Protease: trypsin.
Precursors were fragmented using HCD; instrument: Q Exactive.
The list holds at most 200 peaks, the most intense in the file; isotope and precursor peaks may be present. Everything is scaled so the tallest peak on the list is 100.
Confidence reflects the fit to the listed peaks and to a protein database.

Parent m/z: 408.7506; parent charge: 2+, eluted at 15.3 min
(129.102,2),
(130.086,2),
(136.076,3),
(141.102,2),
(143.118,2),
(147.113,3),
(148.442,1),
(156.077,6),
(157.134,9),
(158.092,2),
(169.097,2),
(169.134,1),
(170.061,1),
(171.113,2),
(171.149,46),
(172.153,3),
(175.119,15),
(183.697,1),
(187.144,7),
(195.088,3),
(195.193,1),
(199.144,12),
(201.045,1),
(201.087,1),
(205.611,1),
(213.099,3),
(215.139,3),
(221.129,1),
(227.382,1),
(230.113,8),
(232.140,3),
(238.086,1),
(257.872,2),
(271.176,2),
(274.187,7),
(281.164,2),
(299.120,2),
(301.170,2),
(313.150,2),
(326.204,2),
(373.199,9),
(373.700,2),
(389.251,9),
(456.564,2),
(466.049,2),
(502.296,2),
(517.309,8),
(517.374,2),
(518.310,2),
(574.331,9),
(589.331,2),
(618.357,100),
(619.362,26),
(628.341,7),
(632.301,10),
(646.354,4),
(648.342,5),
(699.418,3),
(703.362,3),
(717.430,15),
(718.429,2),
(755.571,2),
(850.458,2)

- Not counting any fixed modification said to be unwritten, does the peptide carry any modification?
  No modification to report.

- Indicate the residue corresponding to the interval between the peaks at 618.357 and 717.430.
  The peaks are 99.073 apart, matching valine (V) with residue mass 99.068.

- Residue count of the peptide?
  Number of residues: 7.

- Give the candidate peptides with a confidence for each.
  VVTQTLR, 0.99

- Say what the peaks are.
  175.12 is y(1), 389.25 is y(3), 517.31 is y(4), 618.36 is y(5), 717.43 is y(6), 199.14 is b(2), 158.09 is y(1)-NH3, 271.18 is y(2)-NH3, 301.17 is y(5)-NH3++, 699.42 is y(6)-H2O, 171.15 is a(2), 187.14 is TL-CO internal, 215.14 is TL internal, 230.11 is TQ internal, 172.15 is a(2) iso1, 518.31 is y(4) iso1, 619.36 is y(5) iso1, 718.43 is y(6) iso1

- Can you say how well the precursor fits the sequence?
  That is an error of +0.2 ppm, since the calculated m/z is 408.7505.